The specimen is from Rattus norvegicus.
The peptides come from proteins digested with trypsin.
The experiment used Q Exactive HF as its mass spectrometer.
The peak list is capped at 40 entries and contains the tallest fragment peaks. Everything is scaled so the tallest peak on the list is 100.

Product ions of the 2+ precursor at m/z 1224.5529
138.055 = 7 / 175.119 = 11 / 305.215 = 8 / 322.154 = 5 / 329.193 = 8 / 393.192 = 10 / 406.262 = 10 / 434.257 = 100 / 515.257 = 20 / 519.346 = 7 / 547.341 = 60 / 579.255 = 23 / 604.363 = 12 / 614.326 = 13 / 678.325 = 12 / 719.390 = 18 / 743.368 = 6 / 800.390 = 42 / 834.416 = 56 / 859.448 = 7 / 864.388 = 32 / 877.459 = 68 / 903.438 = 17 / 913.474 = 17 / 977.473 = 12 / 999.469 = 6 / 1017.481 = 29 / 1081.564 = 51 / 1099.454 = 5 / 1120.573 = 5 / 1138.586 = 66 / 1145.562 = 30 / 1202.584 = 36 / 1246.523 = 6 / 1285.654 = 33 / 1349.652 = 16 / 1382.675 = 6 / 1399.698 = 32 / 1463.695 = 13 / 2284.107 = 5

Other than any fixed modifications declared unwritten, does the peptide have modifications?
Yes. Modification entry: a TMTpro tag on the N-terminus, trioxidation on C6 and oxidation on M19.

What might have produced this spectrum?
1) [TMTpro]-ELGDDC[Trioxidation]NFGPALGEVGEAM[Oxidation]R [fairly confident]

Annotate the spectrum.
175.119 -> y1, 322.154 -> y2, 393.192 -> y3, 579.255 -> y5, 678.325 -> y6, 864.388 -> y8, 977.473 -> y9, 1145.562 -> y11, 1202.584 -> y12, 1349.652 -> y13, 1463.695 -> y14, 434.257 -> b1, 547.341 -> b2, 604.363 -> b3, 719.390 -> b4, 834.416 -> b5, 1099.454 -> b7, 1246.523 -> b8, 329.193 -> y3-64, 515.257 -> y5-64, 614.326 -> y6-64, 743.368 -> y7-64, 800.390 -> y8-64, 913.474 -> y9-64, 1081.564 -> y11-64, 1138.586 -> y12-64, 1285.654 -> y13-64, 1399.698 -> y14-64, 406.262 -> a1, 519.346 -> a2, 305.215 -> intact tag

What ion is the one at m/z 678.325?
Peak m/z 678.325 -> y6: the last 6 residues (VGEAMR), charge 1+.

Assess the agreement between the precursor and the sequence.
The m/z calculates to 1224.5525, so the error is +0.3 ppm.

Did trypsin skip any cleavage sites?
Missed cleavages: none.